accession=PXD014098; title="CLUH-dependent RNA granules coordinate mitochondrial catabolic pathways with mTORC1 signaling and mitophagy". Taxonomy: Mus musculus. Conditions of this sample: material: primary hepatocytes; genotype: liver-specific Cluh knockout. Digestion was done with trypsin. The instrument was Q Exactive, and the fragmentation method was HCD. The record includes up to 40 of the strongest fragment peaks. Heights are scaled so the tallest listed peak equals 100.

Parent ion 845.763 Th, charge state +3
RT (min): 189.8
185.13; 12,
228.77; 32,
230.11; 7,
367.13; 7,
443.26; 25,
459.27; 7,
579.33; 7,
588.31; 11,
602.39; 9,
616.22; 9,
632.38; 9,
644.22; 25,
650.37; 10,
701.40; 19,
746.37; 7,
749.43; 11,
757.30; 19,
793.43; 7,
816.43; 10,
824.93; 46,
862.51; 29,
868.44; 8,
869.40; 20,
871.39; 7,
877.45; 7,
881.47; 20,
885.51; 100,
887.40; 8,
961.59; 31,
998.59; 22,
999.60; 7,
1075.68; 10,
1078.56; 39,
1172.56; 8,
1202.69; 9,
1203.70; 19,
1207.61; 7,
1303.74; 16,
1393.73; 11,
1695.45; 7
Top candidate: QEC(cam)GWLLPTM(ox)TGFLPADVKLDK (confidence 0.90)
Intensity explained: 50% | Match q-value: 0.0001 | From protein: Carboxylesterase 1F (Ces1f, Q91WU0) | Species: Mus musculus | Precursor neutral mass: 2534.267 Da | Order not shown by the fragments: Q1-L6, P8-M10, G12-F13, P15-D17, V18-K22
Interpreted peaks:
185.13; 12 ?,
228.77; 32 ?,
230.11; 7 a(2),
367.13; 7 ?,
443.26; 25 y(8)++,
459.27; 7 ?,
579.33; 7 ?,
588.31; 11 ?,
602.39; 9 y(5),
616.22; 9 ?,
632.38; 9 ?,
644.22; 25 b(5)-NH3,
650.37; 10 ?,
701.40; 19 ?,
746.37; 7 ?,
749.43; 11 ?,
757.30; 19 b(6)-NH3,
793.43; 7 ?,
816.43; 10 y(15)-NH3++,
824.93; 46 y(15)++,
862.51; 29 ?,
868.44; 8 ?,
869.40; 20 b(7)-H2O,
871.39; 7 ?,
877.45; 7 ?,
881.47; 20 y(16)++,
885.51; 100 y(8),
887.40; 8 b(7),
961.59; 31 ?,
998.59; 22 y(9),
999.60; 7 ?,
1075.68; 10 ?,
1078.56; 39 ?,
1172.56; 8 ?,
1202.69; 9 y(11),
1203.70; 19 ?,
1207.61; 7 ?,
1303.74; 16 y(12),
1393.73; 11 ?,
1695.45; 7 ?